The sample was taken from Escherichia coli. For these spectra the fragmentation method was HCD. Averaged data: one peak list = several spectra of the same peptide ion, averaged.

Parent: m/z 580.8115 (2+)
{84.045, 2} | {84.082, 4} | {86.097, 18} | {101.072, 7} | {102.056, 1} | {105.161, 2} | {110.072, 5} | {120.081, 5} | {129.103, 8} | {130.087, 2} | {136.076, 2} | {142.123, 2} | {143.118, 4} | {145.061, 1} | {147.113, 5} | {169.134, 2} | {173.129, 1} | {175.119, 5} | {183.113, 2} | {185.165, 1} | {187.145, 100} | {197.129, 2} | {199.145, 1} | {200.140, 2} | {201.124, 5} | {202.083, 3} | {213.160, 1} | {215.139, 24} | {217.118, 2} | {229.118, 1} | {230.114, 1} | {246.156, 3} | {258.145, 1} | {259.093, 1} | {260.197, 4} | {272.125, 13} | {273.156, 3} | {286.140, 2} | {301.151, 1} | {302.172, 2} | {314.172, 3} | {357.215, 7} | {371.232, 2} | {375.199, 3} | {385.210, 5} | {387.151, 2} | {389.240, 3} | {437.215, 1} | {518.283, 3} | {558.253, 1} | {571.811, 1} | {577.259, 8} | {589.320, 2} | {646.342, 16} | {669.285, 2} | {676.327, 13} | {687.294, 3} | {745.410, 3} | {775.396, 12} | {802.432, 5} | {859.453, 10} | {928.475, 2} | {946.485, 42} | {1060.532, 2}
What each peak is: 147.113: y(1), 260.197: y(2), 389.240: y(3), 518.283: y(4), 589.320: y(5), 646.342: y(6), 745.410: y(7), 802.432: y(8), 859.453: y(9), 946.485: y(10), 215.139: b(2), 302.172: b(3), 129.103: y(1)-H2O, 130.087: y(1)-NH3, 371.232: y(3)-H2O, 928.475: y(10)-H2O, 197.129: b(2)-H2O, 187.145: a(2), 571.811: precursor-H2O 2+, 145.061: internal-SG, 173.129: internal-LS-CO, 183.113: internal-LS-H2O, 201.124: internal-LS, 202.083: internal-SGG, 258.145: internal-LSG, 259.093: internal-EE, 301.151: internal-SGGV, 387.151: internal-GAEE, 84.045: imm E-H2O, 84.082: imm K-NH3, 86.097: imm L/I, 102.056: imm E
Proposed sequence: TLSGGVGAEELK
ID confidence: 99%
Mods: none
Elemental formula: C49H85N13O19
Monoisotopic mass: 1159.6085 Da
Explained intensity: 69%
Bond coverage: 10 of 11